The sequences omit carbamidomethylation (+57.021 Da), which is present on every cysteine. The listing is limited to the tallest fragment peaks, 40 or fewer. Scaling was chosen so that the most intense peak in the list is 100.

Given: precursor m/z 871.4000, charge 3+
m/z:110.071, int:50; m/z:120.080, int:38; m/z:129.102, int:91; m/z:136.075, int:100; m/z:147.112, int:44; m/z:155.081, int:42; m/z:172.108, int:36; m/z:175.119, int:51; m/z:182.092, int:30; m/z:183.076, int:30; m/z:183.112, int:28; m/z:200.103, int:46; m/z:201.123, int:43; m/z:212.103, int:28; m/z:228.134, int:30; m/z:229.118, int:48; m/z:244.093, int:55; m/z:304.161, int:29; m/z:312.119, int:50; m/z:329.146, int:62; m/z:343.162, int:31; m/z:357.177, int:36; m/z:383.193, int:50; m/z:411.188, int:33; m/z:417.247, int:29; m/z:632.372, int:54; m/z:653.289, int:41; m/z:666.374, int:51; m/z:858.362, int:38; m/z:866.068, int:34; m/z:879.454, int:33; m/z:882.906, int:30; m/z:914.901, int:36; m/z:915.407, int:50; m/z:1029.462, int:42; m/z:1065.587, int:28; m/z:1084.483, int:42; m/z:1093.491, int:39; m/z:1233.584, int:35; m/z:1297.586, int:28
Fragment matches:
- y1 +R, 175.119
- y2 +E, 304.161
- y3 +L, 417.247
- y5 +SK, 632.372
- y10, 1297.586
- y14 2+, 858.362
- y15 2+ +I, 914.901
- b2 +QA, 200.103
- b3 +E, 329.146
- y10-CH4SO, 1233.584
- y15-CH4SO 2+, 882.906
- y18-NH3 2+, 1084.483
- b2-H2O, 182.092
- b2-NH3, 183.076
- b3-NH3, 312.119
- b4-NH3, 411.188
- b6-H2O, 653.289
- b8-H2O, 879.454
- a2, 172.108
- internal-VQD, 343.162
- internal-EVQ, 357.177
- y15 2+ isotope, 915.407
Ranked matches:
* QAEVQDIIDSTDAW(diox)NM(ox)DSKLER, 35%
* something else, 65%

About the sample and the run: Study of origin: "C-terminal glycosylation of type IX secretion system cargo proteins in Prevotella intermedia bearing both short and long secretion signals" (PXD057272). Biological source: Prevotella intermedia ATCC 25611 = DSM 20706. Experimental condition: strain: ATCC 25611; medium: brain-heart infusion and tryptic soy broth with hemin, vitamin K and cysteine; time: 24 h growth. Protein digestion was performed with trypsin. Source instrument: Orbitrap Fusion Lumos.